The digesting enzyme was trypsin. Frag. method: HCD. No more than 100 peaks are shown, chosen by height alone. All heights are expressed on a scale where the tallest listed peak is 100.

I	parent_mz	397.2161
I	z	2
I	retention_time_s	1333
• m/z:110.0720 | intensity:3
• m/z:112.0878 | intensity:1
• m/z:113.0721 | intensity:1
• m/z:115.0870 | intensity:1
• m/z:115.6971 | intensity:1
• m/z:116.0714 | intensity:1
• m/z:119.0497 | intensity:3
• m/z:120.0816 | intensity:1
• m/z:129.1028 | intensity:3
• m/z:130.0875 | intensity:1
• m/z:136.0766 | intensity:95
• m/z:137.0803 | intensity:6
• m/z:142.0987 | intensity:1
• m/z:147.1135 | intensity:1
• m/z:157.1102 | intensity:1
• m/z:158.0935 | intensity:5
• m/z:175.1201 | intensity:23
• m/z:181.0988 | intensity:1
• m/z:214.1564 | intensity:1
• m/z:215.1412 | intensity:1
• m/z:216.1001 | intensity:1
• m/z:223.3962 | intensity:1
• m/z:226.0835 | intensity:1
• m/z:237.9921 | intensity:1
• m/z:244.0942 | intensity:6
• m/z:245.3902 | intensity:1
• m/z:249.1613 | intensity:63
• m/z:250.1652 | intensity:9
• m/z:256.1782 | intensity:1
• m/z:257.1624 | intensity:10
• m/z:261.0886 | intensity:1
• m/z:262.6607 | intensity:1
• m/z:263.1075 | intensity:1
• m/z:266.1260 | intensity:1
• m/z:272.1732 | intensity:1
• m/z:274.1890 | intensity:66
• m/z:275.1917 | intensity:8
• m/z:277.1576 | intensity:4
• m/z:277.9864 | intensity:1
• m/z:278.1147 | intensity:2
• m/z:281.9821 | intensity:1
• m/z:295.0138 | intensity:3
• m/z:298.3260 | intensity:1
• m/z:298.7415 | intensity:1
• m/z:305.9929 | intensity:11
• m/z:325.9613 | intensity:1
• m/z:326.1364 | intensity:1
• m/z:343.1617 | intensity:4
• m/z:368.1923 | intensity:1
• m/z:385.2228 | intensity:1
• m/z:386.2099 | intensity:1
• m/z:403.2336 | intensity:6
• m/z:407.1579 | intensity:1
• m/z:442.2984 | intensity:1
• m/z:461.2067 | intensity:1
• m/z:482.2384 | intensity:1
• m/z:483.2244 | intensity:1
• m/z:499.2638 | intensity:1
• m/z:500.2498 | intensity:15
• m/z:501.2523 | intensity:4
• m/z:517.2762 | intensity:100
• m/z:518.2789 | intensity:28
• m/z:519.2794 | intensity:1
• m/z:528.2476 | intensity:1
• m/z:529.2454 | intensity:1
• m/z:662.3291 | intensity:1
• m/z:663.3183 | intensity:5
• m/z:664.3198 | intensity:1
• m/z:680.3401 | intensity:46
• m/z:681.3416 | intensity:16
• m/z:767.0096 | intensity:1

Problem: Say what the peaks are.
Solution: y_1 175.1201, y_2 274.1890, y_3 403.2336, y_4 517.2762, y_5 680.3401, b_2 277.1576, y_1-H2O 157.1102, y_1-NH3 158.0935, y_2-H2O 256.1782, y_2-NH3 257.1624, y_3-H2O 385.2228, y_3-NH3 386.2099, y_4-H2O 499.2638, y_4-NH3 500.2498, y_5-H2O 662.3291, y_5-NH3 663.3183, a_2 249.1613, internal NE-CO 216.1001, internal NE-H2O 226.0835, internal NE 244.0942, internal YN 278.1147, internal NEV 343.1617, internal YNE 407.1579, immonium R-NH3 112.0878, immonium Y 136.0766, immonium Y iso1 137.0803, a_2 iso1 250.1652, y_2 iso1 275.1917, y_4-NH3 iso1 501.2523, y_4 iso1 518.2789, y_4 iso2 519.2794, y_5-NH3 iso1 664.3198, y_5 iso1 681.3416

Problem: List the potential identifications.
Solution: {"LYNEVR": 0.99}

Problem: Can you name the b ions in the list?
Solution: b2.

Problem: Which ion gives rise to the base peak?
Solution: m/z 517.2762 corresponds to y_4, i.e. the last 4 residues (NEVR), charge 1+.

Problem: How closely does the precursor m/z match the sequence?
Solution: The error is +5.8 ppm, given a calculated m/z of 397.2138.